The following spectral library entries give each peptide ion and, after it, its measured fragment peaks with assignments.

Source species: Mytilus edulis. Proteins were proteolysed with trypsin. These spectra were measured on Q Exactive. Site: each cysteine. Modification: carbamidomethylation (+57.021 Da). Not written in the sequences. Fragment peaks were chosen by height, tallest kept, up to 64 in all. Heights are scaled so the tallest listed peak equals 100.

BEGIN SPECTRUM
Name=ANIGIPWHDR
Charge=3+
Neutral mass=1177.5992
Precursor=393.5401
m/z,Intensity,assignment
84.045,3,
84.081,13,
86.097,100,imm L/I
99.055,5,
110.071,14,imm H
120.081,44,
125.071,14,
129.102,16,
130.065,5,
130.086,2,
136.075,17,
141.066,30,
141.101,5,
143.118,43,int IG-CO
147.112,8,
149.023,3,
152.034,5,
155.117,5,
158.092,9,a2
159.091,11,imm W
169.061,25,b2-NH3
171.112,10,int IG
175.119,43,y1
183.112,5,
186.087,38,b2
187.088,3,b2 isotope
200.139,11,int NI-CO
204.134,12,
214.105,5,y3++
219.149,10,
228.134,9,int NI
249.159,5,
253.092,5,int HD
254.150,13,
256.145,17,int PW-CO
263.101,5,
266.150,9,
268.128,3,
284.139,14,int PW
285.154,2,int NIG
290.146,13,y2
298.632,3,y4-NH3++
307.145,6,y4++
324.144,5,int WH
334.140,6,
335.174,10,
351.202,6,
355.671,80,y5++
358.510,5,
410.175,9,y3-NH3
421.197,6,int PWH
423.245,2,
427.204,57,y3
472.285,3,
508.285,8,
536.222,5,int PWHD
538.271,10,
596.255,5,y4-NH3
613.282,50,y4
685.336,12,
693.306,6,y5-NH3
710.334,99,y5
712.331,3,
880.446,10,y7
END SPECTRUM
Reliability: confident

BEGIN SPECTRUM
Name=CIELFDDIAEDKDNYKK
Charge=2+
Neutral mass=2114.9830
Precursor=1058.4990
m/z,Intensity,assignment
147.111,3,y1
147.884,3,
152.430,3,
155.117,4,
168.279,4,
171.845,3,
173.474,3,
199.071,3,
201.105,4,
201.812,4,
229.098,6,
229.613,4,
243.132,5,int IE
246.126,100,a2
263.694,4,
274.121,32,b2
378.126,5,int FDD
385.155,4,b3-H2O
403.162,78,b3
418.259,4,
442.596,4,
516.245,9,b4
552.309,9,y4
593.744,5,
657.350,10,
795.427,25,y6
893.366,9,b7
910.463,10,y7
922.447,6,
976.871,6,
988.534,6,
1039.495,17,y8
1049.469,7,prec-H2O++
1110.551,38,y9
1150.639,18,
1151.637,22,
1160.837,6,
1223.609,20,y10
1338.645,19,y11
1339.619,8,
1347.645,8,
1453.682,39,y12
1494.712,6,
1600.718,35,y13
1601.758,26,
1713.847,17,y14
END SPECTRUM
Reliability: confident

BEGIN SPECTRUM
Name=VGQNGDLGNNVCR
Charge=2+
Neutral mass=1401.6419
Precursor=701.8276
m/z,Intensity,assignment
101.071,21,imm Q
102.055,6,
110.071,6,
112.724,4,
127.086,6,
129.066,5,
129.102,100,a2
130.086,23,
136.076,32,
144.734,4,
147.112,43,
157.096,5,b2
159.076,4,
169.096,4,
175.118,26,y1
186.087,10,int GQ
197.127,4,
226.118,5,
226.155,5,
240.132,8,
244.129,4,
249.160,36,
262.138,40,
277.154,40,
284.121,4,
285.156,8,b3
300.127,5,
323.130,5,
325.185,5,
335.149,22,y2
343.196,7,
425.201,47,
434.218,6,y3
442.267,8,
500.232,4,
555.236,6,
614.775,7,y11-H2O++
662.300,15,y5
719.321,58,y6
832.410,43,y7
915.473,5,
947.435,14,y8
948.426,5,
1004.451,33,y9
1084.450,5,
1101.481,7,y10-NH3
1118.502,36,y10
END SPECTRUM
Reliability: confident